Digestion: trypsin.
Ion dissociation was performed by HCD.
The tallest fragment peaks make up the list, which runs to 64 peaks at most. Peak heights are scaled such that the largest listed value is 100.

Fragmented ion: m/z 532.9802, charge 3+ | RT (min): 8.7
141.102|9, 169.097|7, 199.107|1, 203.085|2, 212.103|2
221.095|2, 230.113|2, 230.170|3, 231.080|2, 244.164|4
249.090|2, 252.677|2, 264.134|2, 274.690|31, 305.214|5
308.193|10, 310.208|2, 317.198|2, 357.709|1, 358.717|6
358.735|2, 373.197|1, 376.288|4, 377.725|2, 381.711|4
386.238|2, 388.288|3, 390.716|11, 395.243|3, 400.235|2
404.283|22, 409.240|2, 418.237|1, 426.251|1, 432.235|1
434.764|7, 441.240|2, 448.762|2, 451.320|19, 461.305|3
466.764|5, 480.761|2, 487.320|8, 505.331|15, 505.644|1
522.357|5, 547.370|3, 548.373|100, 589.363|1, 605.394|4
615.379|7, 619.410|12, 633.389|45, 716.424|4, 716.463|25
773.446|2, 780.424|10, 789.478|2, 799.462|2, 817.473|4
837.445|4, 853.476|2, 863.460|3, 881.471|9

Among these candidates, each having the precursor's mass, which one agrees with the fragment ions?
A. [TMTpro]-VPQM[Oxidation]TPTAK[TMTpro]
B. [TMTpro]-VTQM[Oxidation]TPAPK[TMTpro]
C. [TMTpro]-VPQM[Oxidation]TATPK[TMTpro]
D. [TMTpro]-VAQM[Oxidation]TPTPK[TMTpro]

Answer: B ([TMTpro]-VTQM[Oxidation]TPAPK[TMTpro]).

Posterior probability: 99%
Explained peaks: 548.373 = y2+, 633.389 = b3+, 274.690 = y2++, 716.463 = y4+, 404.283 = b1+, 451.320 = y1+, 505.331 = b2+, 619.410 = y3+, 780.424 = b4+, 881.471 = b5+, 141.102 = internal PA-CO, 487.320 = b2-H2O+, 169.097 = internal PA, 615.379 = b3-H2O+, 305.214 = cleaved tag, 605.394 = a3+, 716.424 = b4-CH4SO+, 376.288 = a1+, 817.473 = b5-CH4SO+, 863.460 = b5-H2O+, 212.103 = internal TQ-H2O, 853.476 = a5+, 249.090 = internal M[Oxidation]T, 358.735 = y4++, 231.080 = internal M[Oxidation]T-H2O, 310.208 = y3++, 230.113 = internal TQ, 221.095 = internal M[Oxidation]T-CO, 199.107 = internal TP